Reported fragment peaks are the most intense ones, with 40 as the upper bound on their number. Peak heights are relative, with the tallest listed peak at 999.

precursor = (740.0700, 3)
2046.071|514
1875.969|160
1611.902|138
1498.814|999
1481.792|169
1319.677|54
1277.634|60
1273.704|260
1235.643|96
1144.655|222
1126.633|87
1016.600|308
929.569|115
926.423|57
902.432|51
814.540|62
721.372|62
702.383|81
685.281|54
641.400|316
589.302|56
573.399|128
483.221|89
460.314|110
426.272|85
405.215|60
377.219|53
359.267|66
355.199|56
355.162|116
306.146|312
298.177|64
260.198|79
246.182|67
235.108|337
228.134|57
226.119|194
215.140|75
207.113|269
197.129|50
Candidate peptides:
1. AYAVTTLPQEQSDQILTLVK	almost certain
PTMs: none | Calculated mass: 2217.1893 Da | Precursor mass error: -0.5 ppm | Matched intensity: 71% | Backbone bonds with an ion: 14 of 19 | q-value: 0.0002 | Protein: Protein SLA2 (SLA2, P33338) | Protein positions: 662-681 | Taxon: Saccharomyces cerevisiae | Stretches of unproven order: A1-Y2, P8-Q9, Q14-I15, V19-K20
Peak annotations:
y2 +VK	246.18
y3 +L	359.27
y4 +T	460.31
y5 +L	573.40
y7 +QI	814.54
y8 +D	929.57
y9 +S	1016.60
y10 +Q	1144.66
y11 +E	1273.70
y13 +PQ	1498.81
y14 +L	1611.90
b2 +AY	235.11
b3 +A	306.15
b4 +V	405.22
y13-NH3	1481.79
b6-H2O	589.30
b7-H2O	702.38
a2	207.11
a4	377.22
int(TL-H2O)	197.13
int(TL)	215.14
int(PQ)	226.12
int(PQE)	355.16
int(PQEQ)	483.22
int(PQEQSD)	685.28

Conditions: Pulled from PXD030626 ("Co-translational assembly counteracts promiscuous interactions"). Derived from Saccharomyces cerevisiae. Sample conditions: material: affinity pull-down eluate. Digest: trypsin. Measurements were performed with Orbitrap Fusion Lumos as the instrument. Peaks come from MaxQuant's processed lists, in which most multiply charged fragments are given as 1+.